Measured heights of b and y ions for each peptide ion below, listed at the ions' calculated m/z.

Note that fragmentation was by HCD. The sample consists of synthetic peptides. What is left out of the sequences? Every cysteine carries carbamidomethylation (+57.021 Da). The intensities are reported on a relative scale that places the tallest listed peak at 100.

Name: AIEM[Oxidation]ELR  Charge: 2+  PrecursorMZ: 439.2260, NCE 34
175.119 <85> [y1]
185.128 <43> [b2]
288.203 <66> [y2]
417.246 <43> [y3]
564.281 <32> [y4]
693.324 <100> [y5]

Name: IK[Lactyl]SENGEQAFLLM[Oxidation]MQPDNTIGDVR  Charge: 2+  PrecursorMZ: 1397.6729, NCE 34
175.119 <20> [y1]
314.207 <37> [b2]
389.214 <19> [y3]
401.239 <87> [b3]
660.367 <94> [y6]
1680.797 <100> [b14]
1905.908 <20> [b16]

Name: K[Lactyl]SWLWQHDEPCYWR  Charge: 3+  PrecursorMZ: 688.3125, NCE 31
175.119 <100> [y1]
288.155 <90> [b2]
342.650 <7> [y4++]
387.203 <29> [b5++]
451.232 <7> [b6++]
455.697 <1> [y6++]
474.235 <75> [b3]
524.262 <49> [y3]
577.275 <18> [b8++]
587.319 <9> [b4]
690.323 <4> [b10++]
770.338 <3> [b11++]
773.398 <1> [b5]
781.345 <2> [y5]
901.457 <6> [b6]
1038.516 <3> [b7]
1282.585 <7> [b9]
1290.532 <5> [y9]

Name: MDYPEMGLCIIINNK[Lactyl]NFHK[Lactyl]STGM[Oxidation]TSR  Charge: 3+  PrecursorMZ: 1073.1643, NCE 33
175.119 <70> [y1]
247.075 <100> [b2]
262.151 <22> [y2]
363.199 <12> [y3]
410.138 <22> [b3]
567.255 <22> [y5]
636.233 <13> [b5]
668.303 <22> [y6]
755.335 <60> [y7]
947.957 <41> [y15++]
955.451 <42> [y8]
1004.499 <14> [y16++]
1092.510 <42> [y9]

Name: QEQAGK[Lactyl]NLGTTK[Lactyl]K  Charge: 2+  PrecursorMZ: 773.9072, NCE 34
147.113 <50> [y1]
258.108 <45> [b2]
347.229 <55> [y2]
360.219 <61> [y6++]
386.167 <28> [b3]
417.240 <11> [y7++]
448.277 <29> [y3]
514.226 <9> [b5]
549.324 <18> [y4]
606.346 <94> [y5]
719.430 <35> [y6]
833.473 <68> [y7]
1090.610 <100> [y9]
1161.647 <65> [y10]
1289.706 <21> [y11]

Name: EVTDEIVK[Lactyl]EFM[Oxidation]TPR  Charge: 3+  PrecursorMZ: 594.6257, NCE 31
136.589 <2> [y2++]
175.119 <29> [y1]
229.118 <23> [b2]
272.172 <45> [y2]
330.166 <30> [b3]
334.165 <6> [y5++]
373.219 <21> [y3]
445.193 <9> [b4]
498.745 <15> [y7++]
520.255 <35> [y4]
548.279 <4> [y8++]
558.277 <20> [b9++]
574.235 <32> [b5]
667.323 <73> [y5]
687.320 <17> [b6]
705.329 <1> [b11++]
777.379 <1> [y12++]
786.388 <11> [b7]
796.366 <100> [y6]
986.504 <3> [b8]
996.482 <36> [y7]
1095.550 <13> [y8]
1208.634 <1> [y9]

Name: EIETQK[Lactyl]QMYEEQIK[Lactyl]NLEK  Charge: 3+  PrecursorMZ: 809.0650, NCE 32
147.113 <100> [y1]
243.134 <66> [b2]
276.155 <20> [y2]
372.177 <15> [b3]
389.239 <40> [y3]
408.745 <28> [y6++]
465.232 <21> [b7++]
503.282 <40> [y4]
530.753 <3> [b8++]
537.295 <4> [y8++]
601.283 <27> [b5]
683.348 <11> [y10++]
703.398 <49> [y5]
748.869 <8> [y11++]
801.399 <16> [b6]
816.483 <67> [y6]
929.457 <15> [b7]
944.541 <16> [y7]
1027.509 <4> [y15++]
1060.498 <4> [b8]
1073.584 <57> [y8]
1223.561 <16> [b9]
1365.690 <34> [y10]
1496.730 <3> [y11]

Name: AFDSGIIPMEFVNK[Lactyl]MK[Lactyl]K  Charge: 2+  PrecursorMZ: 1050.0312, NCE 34
147.113 <5> [y1]
219.113 <9> [b2]
334.140 <15> [b3]
347.229 <17> [y2]
421.172 <7> [b4]
478.193 <37> [b5]
478.269 <11> [y3]
591.277 <33> [b6]
678.385 <17> [y4]
698.354 <5> [y10++]
704.361 <5> [b7]
792.428 <32> [y5]
891.497 <11> [y6]
1038.565 <12> [y7]
1167.608 <12> [y8]
1298.648 <9> [y9]
1395.701 <100> [y10]
1508.785 <25> [y11]

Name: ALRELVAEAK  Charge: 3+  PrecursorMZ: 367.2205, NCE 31
147.113 <56> [y1]
185.128 <21> [b2]
209.618 <9> [y4++]
218.150 <78> [y2]
235.640 <3> [b4++]
259.153 <11> [y5++]
292.182 <5> [b5++]
341.230 <7> [b3]
347.193 <19> [y3]
380.216 <1> [y7++]
418.230 <100> [y4]
458.267 <29> [y8++]
470.272 <34> [b4]
477.274 <3> [b9++]
514.809 <14> [y9++]
517.298 <40> [y5]
583.356 <85> [b5]
682.425 <15> [b6]
753.462 <1> [b7]
759.425 <2> [y7]

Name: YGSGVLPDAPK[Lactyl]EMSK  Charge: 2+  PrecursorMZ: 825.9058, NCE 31
147.113 <38> [y1]
221.092 <14> [b2]
234.145 <7> [y2]
308.124 <3> [b3]
365.146 <9> [b4]
365.185 <6> [y3]
464.214 <18> [b5]
489.234 <1> [y8++]
494.228 <11> [y4]
537.760 <6> [y9++]
577.298 <18> [b6]
594.302 <4> [y10++]
674.351 <9> [b7]
694.344 <5> [y5]
752.853 <5> [b14++]
789.378 <10> [b8]
791.397 <25> [y6]
862.434 <25> [y7]
977.461 <11> [y8]
1074.514 <100> [y9]
1157.584 <1> [b11]
1187.598 <21> [y10]
1286.666 <1> [y11]
1430.720 <1> [y13]
1487.741 <1> [y14]
1504.699 <2> [b14]

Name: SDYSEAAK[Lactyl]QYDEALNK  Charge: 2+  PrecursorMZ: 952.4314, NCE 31
147.113 <25> [y1]
203.066 <33> [b2]
261.156 <70> [y2]
366.130 <68> [b3]
374.240 <39> [y3]
445.277 <61> [y4]
453.162 <16> [b4]
574.320 <51> [y5]
582.204 <14> [b5]
608.262 <1> [b10++]
653.241 <28> [b6]
689.346 <30> [y6]
724.278 <21> [b7]
726.354 <13> [y12++]
769.870 <3> [y13++]
851.402 <2> [y14++]
852.410 <86> [y7]
924.395 <8> [b8]
980.468 <80> [y8]
1052.453 <1> [b9]
1180.584 <100> [y9]
1215.516 <1> [b10]
1251.622 <48> [y10]
1322.659 <53> [y11]
1451.701 <4> [y12]
1530.623 <3> [b13]
1538.733 <1> [y13]
1701.797 <1> [y14]

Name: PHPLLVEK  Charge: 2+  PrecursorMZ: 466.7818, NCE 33
147.113 <22> [y1]
235.119 <100> [b2]
276.155 <8> [y2]
375.224 <18> [y3]
418.255 <11> [y7++]
445.256 <3> [b4]
488.308 <14> [y4]
558.340 <3> [b5]
601.392 <6> [y5]
698.445 <71> [y6]

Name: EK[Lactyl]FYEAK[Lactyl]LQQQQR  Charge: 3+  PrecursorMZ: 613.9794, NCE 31
175.119 <69> [y1]
280.151 <1> [y4++]
303.178 <30> [y2]
330.166 <40> [b2]
344.180 <5> [y5++]
400.722 <2> [y6++]
431.236 <26> [y3]
477.234 <50> [b3]
500.780 <7> [y7++]
559.295 <67> [y4]
640.298 <19> [b4]
641.322 <12> [b9++]
682.352 <3> [y10++]
687.353 <100> [y5]
769.380 <64> [b11++]
800.437 <77> [y6]
833.410 <7> [b12++]
840.377 <14> [b6]
1000.553 <8> [y7]
1040.494 <15> [b7]
1071.591 <5> [y8]
1153.578 <1> [b8]
1200.633 <2> [y9]